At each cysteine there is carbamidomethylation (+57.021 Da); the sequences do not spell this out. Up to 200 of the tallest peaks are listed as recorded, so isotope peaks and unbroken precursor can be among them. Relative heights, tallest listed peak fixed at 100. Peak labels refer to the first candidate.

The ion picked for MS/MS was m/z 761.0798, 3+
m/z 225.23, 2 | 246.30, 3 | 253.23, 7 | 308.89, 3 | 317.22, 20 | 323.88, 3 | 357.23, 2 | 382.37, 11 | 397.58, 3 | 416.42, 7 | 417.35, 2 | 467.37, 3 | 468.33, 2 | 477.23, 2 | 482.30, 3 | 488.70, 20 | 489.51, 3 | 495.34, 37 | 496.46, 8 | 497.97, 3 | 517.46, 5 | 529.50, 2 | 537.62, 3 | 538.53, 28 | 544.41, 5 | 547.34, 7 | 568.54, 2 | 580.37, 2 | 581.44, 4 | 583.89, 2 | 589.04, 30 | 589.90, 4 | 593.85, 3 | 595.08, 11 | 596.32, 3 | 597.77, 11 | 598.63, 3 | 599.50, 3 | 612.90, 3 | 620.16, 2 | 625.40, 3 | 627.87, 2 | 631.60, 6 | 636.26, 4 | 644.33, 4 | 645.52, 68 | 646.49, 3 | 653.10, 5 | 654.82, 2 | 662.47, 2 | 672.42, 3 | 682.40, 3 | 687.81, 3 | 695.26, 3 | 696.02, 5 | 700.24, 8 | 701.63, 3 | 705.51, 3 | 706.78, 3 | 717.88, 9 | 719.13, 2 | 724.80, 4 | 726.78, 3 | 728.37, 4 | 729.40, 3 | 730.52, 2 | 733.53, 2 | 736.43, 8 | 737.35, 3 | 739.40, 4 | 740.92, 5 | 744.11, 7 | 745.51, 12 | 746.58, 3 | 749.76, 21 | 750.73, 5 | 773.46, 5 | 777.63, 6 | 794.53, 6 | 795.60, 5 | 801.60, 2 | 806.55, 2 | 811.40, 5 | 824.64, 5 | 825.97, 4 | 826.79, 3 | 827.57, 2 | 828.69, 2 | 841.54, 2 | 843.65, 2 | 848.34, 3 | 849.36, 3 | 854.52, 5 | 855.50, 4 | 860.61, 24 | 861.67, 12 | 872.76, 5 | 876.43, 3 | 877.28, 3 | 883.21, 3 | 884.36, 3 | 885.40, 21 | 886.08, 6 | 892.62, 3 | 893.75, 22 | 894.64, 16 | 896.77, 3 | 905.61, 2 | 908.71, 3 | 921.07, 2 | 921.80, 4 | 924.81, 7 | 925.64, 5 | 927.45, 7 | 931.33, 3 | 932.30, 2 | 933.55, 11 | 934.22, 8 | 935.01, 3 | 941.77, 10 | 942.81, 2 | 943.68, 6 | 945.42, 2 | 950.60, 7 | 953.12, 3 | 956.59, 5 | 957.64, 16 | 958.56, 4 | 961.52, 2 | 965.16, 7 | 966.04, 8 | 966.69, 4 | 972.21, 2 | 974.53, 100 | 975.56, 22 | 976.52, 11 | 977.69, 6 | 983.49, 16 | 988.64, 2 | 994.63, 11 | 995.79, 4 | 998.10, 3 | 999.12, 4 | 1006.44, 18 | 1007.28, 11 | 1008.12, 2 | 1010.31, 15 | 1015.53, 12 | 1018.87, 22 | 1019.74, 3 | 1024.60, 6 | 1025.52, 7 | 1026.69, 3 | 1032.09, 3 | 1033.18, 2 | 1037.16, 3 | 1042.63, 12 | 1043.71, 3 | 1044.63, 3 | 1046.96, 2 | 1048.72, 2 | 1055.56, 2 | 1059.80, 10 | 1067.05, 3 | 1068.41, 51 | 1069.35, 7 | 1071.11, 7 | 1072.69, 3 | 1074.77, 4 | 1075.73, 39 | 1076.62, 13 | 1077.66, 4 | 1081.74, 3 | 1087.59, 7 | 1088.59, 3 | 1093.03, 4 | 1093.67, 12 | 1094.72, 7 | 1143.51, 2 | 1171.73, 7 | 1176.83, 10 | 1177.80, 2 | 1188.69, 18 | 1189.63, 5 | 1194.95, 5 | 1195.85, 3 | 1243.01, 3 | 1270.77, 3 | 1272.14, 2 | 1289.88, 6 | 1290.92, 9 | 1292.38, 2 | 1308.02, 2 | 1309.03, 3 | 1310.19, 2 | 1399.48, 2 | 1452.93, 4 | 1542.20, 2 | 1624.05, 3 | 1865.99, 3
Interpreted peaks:
246.30 → y2 +VK
317.22 → y3 +A
416.42 → y4 +V
517.46 → y5 +T
745.51 → y7 +NN
860.61 → y8 +D
974.53 → y9 +N
1087.59 → y10 +L
1188.69 → y11 +T
595.08 → y11²⁺
950.60 → y18²⁺
1015.53 → y19²⁺ +E
253.23 → b2 +[+26.0157]-LL
382.37 → b3 +E
495.34 → b4 +I
794.53 → b7 +PSD
994.63 → b9 +VT
1093.67 → b10 +V
597.77 → b11²⁺ +T
1865.99 → b17
933.55 → b17²⁺
983.49 → b18²⁺ +V
1018.87 → b19²⁺ +A
1068.41 → b20²⁺ +V
941.77 → y18-H2O²⁺
1075.73 → b10-H2O
538.53 → b10-H2O²⁺
589.04 → b11-H2O²⁺
645.52 → b12-H2O²⁺
225.23 → a2
893.75 → b8 or y17²⁺
417.35 → y4 M+1
496.46 → b4 M+1
746.58 → y7 M+1
861.67 → y8 M+1
975.56 → y9 M+1
995.79 → b9 M+1
1076.62 → b10-H2O M+1
1088.59 → y10 M+1
1094.72 → b10 M+1
1189.63 → y11 M+1
Leading candidate: [+26.0157]-LLEIPSDVTVTLNDNNTVAVK
Reliability: 0.85
Other contenders: -
PTMs: an acetaldehyde adduct on the N-terminus
Error: -1.6 ppm
Intensity explained: 49%
Cleavages seen: 15 of 20
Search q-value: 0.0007
From protein: Large ribosomal subunit protein uL6 (rplF, P46898)
Neutral mass: 2280.218 Da

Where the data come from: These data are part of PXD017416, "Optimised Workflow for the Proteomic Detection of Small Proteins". Species: Bacillus subtilis subsp. subtilis str. 168. Experimental condition: strain: 168 trp+; material: cells (intracellular proteins); extract: Lys-C digest; method: LTQ Orbitrap Elite, CID. Tandem mass spectra were obtained by CID. Fragments were measured at unit resolution, so match them within 0.5 m/z.